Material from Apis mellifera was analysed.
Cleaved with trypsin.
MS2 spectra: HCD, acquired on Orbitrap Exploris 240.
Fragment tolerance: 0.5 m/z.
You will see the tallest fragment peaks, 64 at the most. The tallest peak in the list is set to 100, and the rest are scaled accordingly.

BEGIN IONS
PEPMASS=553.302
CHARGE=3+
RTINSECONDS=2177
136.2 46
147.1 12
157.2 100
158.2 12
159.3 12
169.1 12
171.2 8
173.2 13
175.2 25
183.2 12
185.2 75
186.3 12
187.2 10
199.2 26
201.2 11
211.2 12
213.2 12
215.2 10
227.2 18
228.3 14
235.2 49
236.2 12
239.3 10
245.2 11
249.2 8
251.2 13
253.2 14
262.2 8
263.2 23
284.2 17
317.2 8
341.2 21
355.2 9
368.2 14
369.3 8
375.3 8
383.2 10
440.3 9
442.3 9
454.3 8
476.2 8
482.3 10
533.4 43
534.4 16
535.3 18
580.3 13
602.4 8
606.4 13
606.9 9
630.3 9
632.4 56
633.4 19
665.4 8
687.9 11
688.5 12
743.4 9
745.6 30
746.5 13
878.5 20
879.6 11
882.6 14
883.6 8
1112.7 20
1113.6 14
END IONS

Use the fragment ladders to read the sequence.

In neutral form, the 3+ precursor at m/z 553.302 has a mass of 1656.884 Da.

y series, read from the C-terminus, beginning at water plus a proton (19.018):
y1 175.2: +156.2 = R
y2 262.2: +87.0 = S
y3 375.3: +113.1 = L/I
y4 476.2: +100.9 = T
y5 533.4: +57.2 = G
y6 632.4: +99.0 = V
y7 745.6: +113.2 = L/I
y8 882.6: +137.0 = H
y10 1112.7: +230.1 = perhaps D + D, or E + T, or M + V (order unknown)
Step from the final y ion to the whole peptide (MH+): 545.2 = residues not identified by this step

b-ion ladder, read starting at the N-terminus, from a single proton (1.007):
b2 185.2: +184.2 = perhaps A + L/I, or P + S (order unknown)
b3 284.2: +99.0 = V

b 284.2 plus y 1112.7 differs from the neutral mass plus two protons by 262.0 = perhaps D + F, or D + M(+15.99), or M + M, or V + Y (order unknown)

What the steps support is [gap 184.2]V[gap 262.0][gap 230.1]HLVGTLSR; they leave the rest open. Read L as L or I.

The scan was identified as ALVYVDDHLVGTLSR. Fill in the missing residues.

Gap 184.2 -> AL (184.121)
Gap 262.0 -> YV (262.132)
Gap 230.1 -> DD (230.054)
Calculated mass 1656.884 Da; observed 1656.884 Da.

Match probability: 99%
Fragment annotation:
175.2 y(1)
262.2 y(2)
375.3 y(3)
476.2 y(4)
533.4 y(5)
632.4 y(6)
745.6 y(7)
882.6 y(8)
1112.7 y(10)
606.4 y(11)^2+
687.9 y(12)^2+
185.2 b(2)
284.2 b(3)
245.2 y(2)-NH3
157.2 a(2) or y(1)-H2O
136.2 Imm-Y
534.4 y(5) 13C
633.4 y(6) 13C
746.5 y(7) 13C
883.6 y(8) 13C
1113.6 y(10) 13C